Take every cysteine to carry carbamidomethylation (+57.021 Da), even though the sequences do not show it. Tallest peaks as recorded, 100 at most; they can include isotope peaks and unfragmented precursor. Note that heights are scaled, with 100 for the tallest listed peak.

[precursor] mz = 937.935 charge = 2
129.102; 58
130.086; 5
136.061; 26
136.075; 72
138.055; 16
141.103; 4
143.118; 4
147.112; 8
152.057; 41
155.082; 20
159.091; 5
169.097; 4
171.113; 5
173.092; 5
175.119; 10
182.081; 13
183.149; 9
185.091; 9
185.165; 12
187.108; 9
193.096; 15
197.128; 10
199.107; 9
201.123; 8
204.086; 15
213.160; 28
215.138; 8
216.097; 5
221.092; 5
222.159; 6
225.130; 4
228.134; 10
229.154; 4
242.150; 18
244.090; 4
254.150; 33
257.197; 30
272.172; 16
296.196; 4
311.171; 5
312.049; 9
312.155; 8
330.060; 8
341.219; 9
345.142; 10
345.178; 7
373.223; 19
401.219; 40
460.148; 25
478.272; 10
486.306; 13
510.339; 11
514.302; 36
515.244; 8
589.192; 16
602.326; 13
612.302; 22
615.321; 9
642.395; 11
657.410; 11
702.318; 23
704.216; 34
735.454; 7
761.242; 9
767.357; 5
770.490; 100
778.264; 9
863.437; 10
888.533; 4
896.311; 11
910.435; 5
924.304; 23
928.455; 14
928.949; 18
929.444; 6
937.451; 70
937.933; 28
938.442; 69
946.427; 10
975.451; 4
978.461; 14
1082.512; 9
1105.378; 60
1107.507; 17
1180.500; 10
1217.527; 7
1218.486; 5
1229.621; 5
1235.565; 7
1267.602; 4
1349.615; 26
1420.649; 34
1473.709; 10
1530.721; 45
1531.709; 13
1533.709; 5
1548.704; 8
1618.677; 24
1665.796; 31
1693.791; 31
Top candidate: KKPGVFIPSCDEDGYY (99%)
Chemical formula: C85H123N19O27S
Calculated mass: 1873.8557 Da
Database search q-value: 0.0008
Source protein: Testican-2 (Spock2, Q9ER58)
Residues: 327-342
Protein's organism: Mus musculus
Termini: one end was not made by the enzyme
Peak labels: [(770.490, "b(7)"), (136.075, "imm. Y"), (1105.378, "y(9)"), (1530.721, "b(14)"), (401.219, "int. PGVF"), (514.302, "int. PGVFI"), (704.216, "int. PSCDED"), (254.150, "int. PGV"), (1693.791, "b(15)"), (1665.796, "a(15)"), (257.197, "b(2)"), (937.933, "precursor++"), (460.148, "int. PSCD"), (1618.677, "y(14)"), (589.192, "int. PSCDE"), (182.081, "y(1)"), (657.410, "b(6)"), (510.339, "b(5)"), (1473.709, "b(13)"), (345.142, "y(2)"), (615.321, "b(11)++"), (1229.621, "b(11)")]

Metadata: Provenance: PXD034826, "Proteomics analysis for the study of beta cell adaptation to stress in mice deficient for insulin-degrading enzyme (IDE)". The biological source of the sample is Mus musculus. Experimental condition: strain: NOD; material: pancreatic islets. The digesting enzyme was trypsin. Mass spectrometer used: timsTOF. Fragments with a clear isotope pattern were recalculated as singly charged ions.